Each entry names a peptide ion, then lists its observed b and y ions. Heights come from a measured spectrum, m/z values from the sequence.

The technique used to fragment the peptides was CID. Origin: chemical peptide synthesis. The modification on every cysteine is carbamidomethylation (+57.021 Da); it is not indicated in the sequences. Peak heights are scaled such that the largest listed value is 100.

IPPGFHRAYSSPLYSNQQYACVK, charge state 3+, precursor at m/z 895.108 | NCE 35
308.197;1 b3, 320.660;1 y5++, 325.176;1 b6++, 365.218;1 b4, 384.689;1 y6++
403.227;1 b7++, 406.212;3 y3, 438.746;1 b8++, 477.249;4 y4, 505.740;1 y8++
512.287;2 b5, 520.277;2 b9++, 549.256;1 y9++, 563.793;2 b10++, 607.309;4 b11++
630.788;1 y10++, 640.312;5 y5, 649.346;1 b6, 655.836;5 b12++, 712.378;11 b13++
735.856;10 y12++, 768.371;6 y6, 779.372;5 y13++, 793.909;22 b14++, 805.447;1 b7
822.888;3 y14++, 837.425;7 b15++, 876.484;6 b8, 904.420;1 y15++, 958.476;6 b17++
1010.472;5 y8, 1017.989;4 y17++, 1022.505;6 b18++, 1039.547;2 b9, 1086.518;5 y18++
1097.504;11 y9, 1104.037;8 b19++, 1126.579;2 b10, 1139.556;3 b20++, 1160.052;1 y19++
1188.563;9 y20++, 1213.611;4 b11, 1219.571;4 b21++, 1237.089;100 y21++, 1260.568;8 y10
1269.105;6 b22++, 1285.616;2 y22++, 1310.664;1 b12, 1373.652;1 y11, 1423.748;1 b13
1470.705;3 y12, 1557.737;1 y13, 1586.811;1 b14, 1644.769;1 y14, 1673.844;1 b15
1807.832;1 y15, 1878.869;1 y16

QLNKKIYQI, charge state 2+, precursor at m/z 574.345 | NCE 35
242.150;28 b2, 260.160;16 y2, 356.193;8 b3, 363.237;2 b6++, 423.224;28 y3
444.769;11 b7++, 453.774;3 y7++, 484.288;10 b4, 508.798;100 b8++, 510.316;42 y8++
536.308;17 y4, 612.383;13 b5, 664.403;18 y5, 725.467;14 b6, 792.498;9 y6
888.530;22 b7, 906.541;25 y7, 1016.589;1 b8, 1019.625;2 y8

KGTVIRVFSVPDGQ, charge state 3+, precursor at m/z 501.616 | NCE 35
147.076;6 y1, 186.124;1 b2, 204.098;2 y2, 250.166;1 b5++, 287.171;1 b3
319.125;2 y3, 328.216;1 b6++, 377.750;1 b7++, 386.240;1 b4, 416.178;35 y4
451.285;3 b8++, 494.801;2 b9++, 499.324;1 b5, 502.762;1 y9++, 515.246;2 y5
544.335;100 b10++, 559.304;1 y10++, 592.861;4 b11++, 602.278;3 y6, 608.838;1 y11++
650.375;23 b12++, 655.425;1 b6, 659.362;1 y12++, 678.885;77 b13++, 687.872;3 y13++
749.346;1 y7, 754.493;1 b7, 848.415;1 y8, 901.562;1 b8, 1004.516;1 y9
1087.662;1 b10, 1117.600;1 y10